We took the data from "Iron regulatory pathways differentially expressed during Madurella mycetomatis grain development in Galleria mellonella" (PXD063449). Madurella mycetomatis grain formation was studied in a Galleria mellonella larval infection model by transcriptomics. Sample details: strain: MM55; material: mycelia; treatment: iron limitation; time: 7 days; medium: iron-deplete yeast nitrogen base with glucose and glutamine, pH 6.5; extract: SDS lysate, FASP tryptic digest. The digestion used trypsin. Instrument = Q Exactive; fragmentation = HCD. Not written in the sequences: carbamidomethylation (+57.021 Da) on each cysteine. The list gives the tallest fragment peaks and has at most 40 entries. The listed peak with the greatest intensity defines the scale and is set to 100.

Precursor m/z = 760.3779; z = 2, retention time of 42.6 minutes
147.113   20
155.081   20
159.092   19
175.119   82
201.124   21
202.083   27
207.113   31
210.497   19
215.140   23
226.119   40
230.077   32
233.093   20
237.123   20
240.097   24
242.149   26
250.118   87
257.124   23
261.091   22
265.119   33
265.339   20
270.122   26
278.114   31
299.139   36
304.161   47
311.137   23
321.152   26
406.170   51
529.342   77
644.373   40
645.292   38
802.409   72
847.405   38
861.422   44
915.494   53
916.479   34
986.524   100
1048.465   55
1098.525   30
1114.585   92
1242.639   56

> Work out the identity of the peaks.
175.12 y_1 | 242.15 int LQ | 250.12 a_2 | 257.12 int QQ | 278.11 b_2 | 304.16 y_2 | 406.17 b_3 | 802.41 y_6 | 915.49 y_7 | 986.52 y_8 | 1114.59 y_9 | 1242.64 y_10

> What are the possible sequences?
NYQQALQQIEER, 99%

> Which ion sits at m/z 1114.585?
Peak at m/z 1114.585, assigned y_9: the last 9 residues (QALQQIEER), charge 1+.

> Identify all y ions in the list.
y1, y2, y6, y7, y8, y9 and y10.